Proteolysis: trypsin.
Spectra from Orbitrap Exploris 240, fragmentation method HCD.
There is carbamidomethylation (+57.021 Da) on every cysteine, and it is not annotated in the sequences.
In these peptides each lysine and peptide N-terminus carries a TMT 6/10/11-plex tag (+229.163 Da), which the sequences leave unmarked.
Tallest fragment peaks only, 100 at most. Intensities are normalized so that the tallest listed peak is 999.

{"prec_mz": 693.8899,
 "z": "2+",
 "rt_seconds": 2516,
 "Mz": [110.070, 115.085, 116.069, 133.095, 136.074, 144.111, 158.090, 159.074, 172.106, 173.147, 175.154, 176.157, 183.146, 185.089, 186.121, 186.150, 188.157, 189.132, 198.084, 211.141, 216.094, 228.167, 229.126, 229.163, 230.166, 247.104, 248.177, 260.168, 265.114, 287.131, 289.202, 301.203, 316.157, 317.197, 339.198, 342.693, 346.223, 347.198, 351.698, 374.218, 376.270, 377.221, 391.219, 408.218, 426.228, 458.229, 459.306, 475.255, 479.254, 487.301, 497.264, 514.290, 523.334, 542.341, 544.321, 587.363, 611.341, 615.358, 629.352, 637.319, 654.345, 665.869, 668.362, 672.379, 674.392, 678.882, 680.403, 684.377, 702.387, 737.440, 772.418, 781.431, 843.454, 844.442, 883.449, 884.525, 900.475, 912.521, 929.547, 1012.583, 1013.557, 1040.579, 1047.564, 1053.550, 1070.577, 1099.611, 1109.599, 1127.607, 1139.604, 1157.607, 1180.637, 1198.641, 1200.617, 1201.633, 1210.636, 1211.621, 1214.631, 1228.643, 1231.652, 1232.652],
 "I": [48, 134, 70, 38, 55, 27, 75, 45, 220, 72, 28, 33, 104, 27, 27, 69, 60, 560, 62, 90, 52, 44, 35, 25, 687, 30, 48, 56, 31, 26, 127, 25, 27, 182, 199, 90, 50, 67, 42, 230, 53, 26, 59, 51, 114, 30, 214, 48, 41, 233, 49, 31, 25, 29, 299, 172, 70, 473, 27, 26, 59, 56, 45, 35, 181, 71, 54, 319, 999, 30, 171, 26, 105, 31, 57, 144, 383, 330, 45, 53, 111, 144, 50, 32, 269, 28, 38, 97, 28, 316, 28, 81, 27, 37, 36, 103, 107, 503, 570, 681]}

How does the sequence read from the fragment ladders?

The 2+ precursor at m/z 693.8899 corresponds to a neutral mass of 1385.765 Da.

y-ion ladder, read starting at the C-terminus, from H2O plus a proton (19.018):
y ion 189.132: +170.114 = a gap that fits A + V, or G + L/I (order open)
y ion 260.168: +71.036 = A
y ion 347.198: +87.030 = S
y ion 475.255: +128.057 = Q
y ion 772.418: +297.163 = an open gap
y ion 843.454: +71.036 = A
y ion 900.475: +57.021 = G
y ion 1013.557: +113.082 = L/I
y ion 1070.577: +57.020 = G
The gap from the last y ion to the whole peptide (MH+) is 316.20, which corresponds to S with the terminal +229.16

Beginning at a proton (1.007), read the b ions from the N-terminus:
b1 317.197: +316.190 = S with the terminal +229.16
b2 374.218: +57.021 = G
b3 487.301: +113.083 = L/I
b4 544.321: +57.020 = G
b5 615.358: +71.037 = A
b6 702.387: +87.029 = S
b8 912.521: +210.134 = a gap that fits L/I + P (order open)
b9 1040.579: +128.058 = Q
b10 1127.607: +87.028 = S
b11 1198.641: +71.034 = A
From: last b ion; to: whole peptide (MH+ - H2O); difference: 170.12 = a gap that fits A + V, or G + L/I (order open)

Putting the steps together: SGLGAS[210.134]QSA[170.114]. This is not a full sequence. I and L are not distinguished.

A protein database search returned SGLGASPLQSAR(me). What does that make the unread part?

210.134 = PL (calculated 210.137)
170.114 = R(me) (calculated 170.117)
Calculated mass 1385.783 Da; observed 1385.765 Da.

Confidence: 0.90
Peak labels: {"b6": 702.387, "cleaved tag": 230.166, "y1": 189.132, "b5": 615.358, "y9": 900.475, "b8": 912.521, "b6-H2O": 684.377, "b4": 544.321, "y11": 1070.577, "b3": 487.301, "b2": 374.218, "y1-NH3": 172.106, "a3": 459.306, "int PLQ": 339.198, "b1": 317.197, "a6": 674.392, "a5": 587.363, "y7": 772.418, "a8": 884.525, "b9": 1040.579, "a1": 289.202, "int SPLQ": 426.228, "y10": 1013.557, "y8": 843.454, "int PL-CO": 183.146, "b10": 1127.607, "int PL": 211.141, "b11": 1198.641, "y3": 347.198, "int QS-H2O": 198.084, "y9-NH3": 883.449, "y2": 260.168, "a9": 1012.583, "int QS": 216.094, "a2": 346.223, "int PLQSA": 497.264, "y4": 475.255, "int AS": 159.074, "y6-NH3": 668.362, "b10-H2O": 1109.599, "y11-NH3": 1053.550, "y4-NH3": 458.229, "a10": 1099.611, "b11-H2O": 1180.637, "int SP": 185.089, "b7-H2O": 781.431, "int QSA": 287.131}